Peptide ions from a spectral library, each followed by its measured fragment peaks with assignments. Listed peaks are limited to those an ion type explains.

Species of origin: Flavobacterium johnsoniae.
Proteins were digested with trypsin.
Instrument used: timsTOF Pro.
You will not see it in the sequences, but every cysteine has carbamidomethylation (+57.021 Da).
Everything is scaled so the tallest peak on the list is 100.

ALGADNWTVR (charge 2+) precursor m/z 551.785
358.214   3% <y3-NH3>
516.266   10% <y9 2+>
561.310   13% <y4>
675.364   14% <y5>
790.386   22% <y6>
861.424   7% <y7>
900.427   12% <y8-H2O>
918.439   100% <y8>
Assignment confidence: 99%

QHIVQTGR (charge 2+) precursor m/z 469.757
249.099   14% <b2-NH3>
266.124   4% <b2>
316.161   2% <y3-NH3>
333.187   2% <y3>
362.183   13% <b3-NH3>
379.210   1% <b3>
405.734   5% <y7 2+>
443.234   2% <y4-H2O>
444.221   6% <y4-NH3>
460.757   57% <prec-H2O 2+>
478.276   1% <b4>
560.316   87% <y5>
588.325   5% <b5-H2O>
656.372   8% <y6-NH3>
673.397   100% <y6>
810.455   5% <y7>
Assignment confidence: 90%